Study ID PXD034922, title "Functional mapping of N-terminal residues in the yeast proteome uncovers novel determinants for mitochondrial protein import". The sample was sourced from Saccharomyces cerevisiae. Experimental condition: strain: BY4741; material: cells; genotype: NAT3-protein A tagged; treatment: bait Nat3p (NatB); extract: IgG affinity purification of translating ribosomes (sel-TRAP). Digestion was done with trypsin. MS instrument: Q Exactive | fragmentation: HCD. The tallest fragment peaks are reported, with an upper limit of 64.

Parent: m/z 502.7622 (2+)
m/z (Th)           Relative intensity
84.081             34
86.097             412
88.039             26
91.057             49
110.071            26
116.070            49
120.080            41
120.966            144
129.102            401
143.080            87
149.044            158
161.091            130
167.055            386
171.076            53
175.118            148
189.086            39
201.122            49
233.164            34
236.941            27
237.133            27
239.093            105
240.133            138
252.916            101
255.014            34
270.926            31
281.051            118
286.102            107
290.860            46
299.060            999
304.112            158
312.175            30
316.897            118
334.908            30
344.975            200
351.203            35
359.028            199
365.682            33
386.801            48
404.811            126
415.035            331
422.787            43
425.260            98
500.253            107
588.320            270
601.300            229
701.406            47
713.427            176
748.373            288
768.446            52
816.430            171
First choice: STDIYIHR (prob. 99%)
Modifications: none; Elemental formula: C44H69N13O14; Calculated monoisotopic mass: 1003.5087 Da; Mass error: +1.1 ppm; Bonds covered: 6 of 7; Protein: ATP-dependent RNA helicase MAK5 (MAK5, P38112); Residues: 559-566; Protein's organism: Saccharomyces cerevisiae; Stretches of unproven order: S1-T2
Fragment ions:
| m/z | ion |
|---|---|
| 86.10 | imm L/I |
| 88.04 | imm D |
| 110.07 | imm H |
| 161.09 | a2 |
| 171.08 | b2-H2O |
| 175.12 | y1 |
| 189.09 | b2 |
| 286.10 | b3-H2O |
| 304.11 | b3 |
| 312.18 | y2 |
| 351.20 | y5++ |
| 425.26 | y3 |
| 588.32 | y4 |
| 701.41 | y5 |
| 816.43 | y6 |